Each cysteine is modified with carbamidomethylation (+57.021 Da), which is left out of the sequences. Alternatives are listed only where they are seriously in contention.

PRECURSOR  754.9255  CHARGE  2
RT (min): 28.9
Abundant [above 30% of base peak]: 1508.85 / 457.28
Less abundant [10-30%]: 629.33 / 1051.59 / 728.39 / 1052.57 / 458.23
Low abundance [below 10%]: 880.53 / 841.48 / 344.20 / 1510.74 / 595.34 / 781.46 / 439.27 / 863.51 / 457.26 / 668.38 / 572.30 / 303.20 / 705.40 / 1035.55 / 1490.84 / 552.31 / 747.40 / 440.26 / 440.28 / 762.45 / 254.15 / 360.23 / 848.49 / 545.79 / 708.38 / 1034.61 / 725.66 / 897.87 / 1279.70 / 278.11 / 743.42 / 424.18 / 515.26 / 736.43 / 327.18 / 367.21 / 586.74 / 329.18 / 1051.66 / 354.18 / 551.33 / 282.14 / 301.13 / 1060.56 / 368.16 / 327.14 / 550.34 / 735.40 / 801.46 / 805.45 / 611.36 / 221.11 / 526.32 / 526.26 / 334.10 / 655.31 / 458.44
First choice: TKNNPLLVGDPGVGK [0.99]
Mods: none
Explained intensity: 73%
Backbone bonds with an ion: 10 of 14
Protein: ATP-dependent clp protease ATP-binding subunit ClpA (clpA, A0A0H3C9D6)
Protein positions: 218-232
Protein's organism: Caulobacter vibrioides
Observed mass: 1507.836 Da
Peaks accounted for:
ion	m/z
int PGV	254.15
y3	303.20
b3	344.20
y4	360.23
y5	457.28
b4	458.23
y11^2	526.32
y6	572.30
int PLLVGD	595.34
y7	629.33
b6	668.38
y8	728.39
b7	781.46
y9	841.48
b8-NH3	863.51
b8	880.53
b10-NH3	1035.55
b10	1052.57
y13	1279.70
parent	1508.85

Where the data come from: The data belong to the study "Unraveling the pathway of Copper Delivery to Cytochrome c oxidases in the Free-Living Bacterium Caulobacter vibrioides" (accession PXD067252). Source species: Caulobacter vibrioides NA1000. Conditions of this sample: strain: NA1000; material: whole cells. Proteolytic enzyme: trypsin. Run on timsTOF Pro.